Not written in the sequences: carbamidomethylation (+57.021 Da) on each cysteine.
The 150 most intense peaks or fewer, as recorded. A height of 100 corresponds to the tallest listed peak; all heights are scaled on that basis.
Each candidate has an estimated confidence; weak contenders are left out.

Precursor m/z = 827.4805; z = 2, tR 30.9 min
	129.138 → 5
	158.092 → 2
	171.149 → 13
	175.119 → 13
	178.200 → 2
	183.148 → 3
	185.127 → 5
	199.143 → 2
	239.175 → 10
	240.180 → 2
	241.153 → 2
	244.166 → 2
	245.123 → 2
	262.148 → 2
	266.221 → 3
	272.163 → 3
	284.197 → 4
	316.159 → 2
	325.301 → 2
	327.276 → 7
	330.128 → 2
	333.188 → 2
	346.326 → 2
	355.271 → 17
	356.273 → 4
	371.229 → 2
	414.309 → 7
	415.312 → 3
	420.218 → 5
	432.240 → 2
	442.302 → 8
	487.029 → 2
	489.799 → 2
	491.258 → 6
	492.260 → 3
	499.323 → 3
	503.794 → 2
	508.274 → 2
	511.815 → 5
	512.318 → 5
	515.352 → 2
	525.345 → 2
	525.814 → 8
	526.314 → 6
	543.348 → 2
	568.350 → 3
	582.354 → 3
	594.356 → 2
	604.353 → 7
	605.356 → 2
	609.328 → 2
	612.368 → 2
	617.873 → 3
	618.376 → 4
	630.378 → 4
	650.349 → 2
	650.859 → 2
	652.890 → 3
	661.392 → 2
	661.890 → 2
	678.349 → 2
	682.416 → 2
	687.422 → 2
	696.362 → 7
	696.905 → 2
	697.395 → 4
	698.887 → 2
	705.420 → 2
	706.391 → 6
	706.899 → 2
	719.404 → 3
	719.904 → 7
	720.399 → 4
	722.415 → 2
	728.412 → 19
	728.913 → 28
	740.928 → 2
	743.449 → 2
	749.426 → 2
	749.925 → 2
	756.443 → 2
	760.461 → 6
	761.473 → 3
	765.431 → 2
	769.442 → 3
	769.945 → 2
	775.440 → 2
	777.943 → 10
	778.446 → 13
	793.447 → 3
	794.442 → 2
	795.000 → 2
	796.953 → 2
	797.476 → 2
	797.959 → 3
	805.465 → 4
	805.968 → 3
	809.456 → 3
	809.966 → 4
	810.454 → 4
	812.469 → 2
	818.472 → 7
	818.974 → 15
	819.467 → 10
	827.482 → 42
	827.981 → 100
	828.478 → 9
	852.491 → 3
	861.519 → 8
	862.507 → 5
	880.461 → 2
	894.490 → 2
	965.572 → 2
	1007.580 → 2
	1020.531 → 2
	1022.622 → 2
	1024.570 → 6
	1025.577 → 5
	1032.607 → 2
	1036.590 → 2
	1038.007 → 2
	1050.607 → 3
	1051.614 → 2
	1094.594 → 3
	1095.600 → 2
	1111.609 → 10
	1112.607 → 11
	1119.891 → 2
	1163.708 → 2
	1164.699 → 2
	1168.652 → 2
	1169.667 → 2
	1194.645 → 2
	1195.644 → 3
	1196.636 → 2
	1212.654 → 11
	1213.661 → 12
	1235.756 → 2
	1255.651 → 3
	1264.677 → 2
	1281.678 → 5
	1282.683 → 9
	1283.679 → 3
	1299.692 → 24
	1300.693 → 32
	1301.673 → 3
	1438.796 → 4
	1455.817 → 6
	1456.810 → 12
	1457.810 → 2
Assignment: VVK[+28.0313]STSYTK[+28.0313]IASASR
Chance of being right: 90%
Lower-ranked matches: nothing close
Bonds covered: 14 of 14 | Protein match: Serine/threonine-protein kinase DCLK1 (Dclk1, Q9JLM8) | Protein positions: 278-292 | Organism: Mus musculus | Order not fixed by the main ion series: none
Labelled peaks: 175.119 y1 | 262.148 y2 | 333.188 y3 | 420.218 y4 | 491.258 y5 | 760.461 y7 | 861.519 y8 | 1024.570 y9 | 1111.609 y10 | 1212.654 y11 | 1299.692 y12 | 650.349 y12^2+ | 1455.817 y13 | 728.412 y13^2+ | 777.943 y14^2+ | 199.143 b2 | 355.271 b3 | 442.302 b4 | 543.348 b5 | 630.378 b6 | 793.447 b7 | 894.490 b8 | 1050.607 b9 | 525.814 b9^2+ | 1163.708 b10 | 582.354 b10^2+ | 617.873 b11^2+ | 661.392 b12^2+ | 696.905 b13^2+ | 158.092 y1-17 | 245.123 y2-17 | 316.159 y3-17 | 743.449 y7-17 | 503.794 y9-18^2+ | 1094.594 y10-17 | 1194.645 y11-18 | 1195.644 y11-17 | 1281.678 y12-18 | 1282.683 y12-17 | 1438.796 y13-17 | 719.404 y13-18^2+ | 719.904 y13-17^2+ | 769.442 y14-17^2+ | 525.345 b5-18 | 612.368 b6-18 | 775.440 b7-18 | 1032.607 b9-18 | 171.149 a2 | 327.276 a3 | 414.309 a4 | 515.352 a5 | 1022.622 a9 | 818.472 precursor-18^2+ | 818.974 precursor-17^2+ | 827.482 precursor^2+ | 185.127 internal IA | 244.166 internal K[+28.0313]S | 272.163 internal IAS | 508.274 internal SYTK[+28.0313] | 356.273 b3 iso1 | 415.312 a4 iso1 | 492.260 y5 iso1 | 526.314 b9^2+ iso1 | 618.376 b11^2+ iso1 | 661.890 b12^2+ iso1 | 720.399 y13-17^2+ iso1 | 728.913 y13^2+ iso1 | 769.945 y14-17^2+ iso1 | 778.446 y14^2+ iso1 | 1025.577 y9 iso1 | 1051.614 b9 iso1 | 1095.600 y10-17 iso1 | 1112.607 y10 iso1 | 1213.661 y11 iso1 | 1283.679 y12-17 iso1 | 1300.693 y12 iso1

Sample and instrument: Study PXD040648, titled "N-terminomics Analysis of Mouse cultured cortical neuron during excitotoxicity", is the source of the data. The sample was sourced from Mus musculus. The study asks which neuronal proteins are proteolytically processed during glutamate-induced excitotoxicity, using N-terminomics (TAILS) on cultured mouse cortical neurons. Untreated neurons and neurons treated with 100 µM glutamate, with or without 20 µM calpeptin, for 30 or 240 min were differentially dimethyl-labelled and combined 1:1, in three biological replicates. These runs appear to be fractions of a calpeptin plus glutamate, 240 min, replicate 3 mix. The sample: strain: C57BL/6; material: primary cortical neurons (embryonic, 7 days in vitro); medium: neurobasal medium with B27; extract: N-terminal peptide enrichment (TAILS); fraction: fraction 2. Digestion of the proteins employed trypsin. The instrument in this experiment was LTQ Orbitrap; ions were fragmented by HCD.